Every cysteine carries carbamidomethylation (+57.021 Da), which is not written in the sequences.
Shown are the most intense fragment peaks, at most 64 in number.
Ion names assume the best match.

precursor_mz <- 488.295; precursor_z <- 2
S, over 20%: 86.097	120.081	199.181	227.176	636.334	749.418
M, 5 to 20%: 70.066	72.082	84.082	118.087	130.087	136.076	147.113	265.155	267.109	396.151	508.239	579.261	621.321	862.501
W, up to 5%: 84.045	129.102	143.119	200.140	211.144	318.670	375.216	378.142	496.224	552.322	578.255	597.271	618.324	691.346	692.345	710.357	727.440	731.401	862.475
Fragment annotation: 147.113 y1 | 636.334 y5 | 318.670 y5++ | 749.418 y6 | 375.216 y6++ | 862.501 y7 | 227.176 b2 | 129.102 y1-H2O | 130.087 y1-NH3 | 618.324 y5-H2O | 731.401 y6-H2O | 199.181 a2 | 211.144 internal IP | 70.066 imm P | 84.045 imm Q-NH3 | 84.082 imm K-NH3 | 86.097 imm L/I
Call: IIIPEIQK and a sodium ion in place of a proton (+21.982 Da), position not fixed by the fragments (high, 90%)
Species: Mus musculus

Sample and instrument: Species sampled: Mus musculus. Sample conditions: strain: NOD; material: pancreatic islets. The protease used was trypsin. The peptides were measured on timsTOF. The peak lists were processed by MaxQuant, which moves fragments of known charge to their 1+ m/z.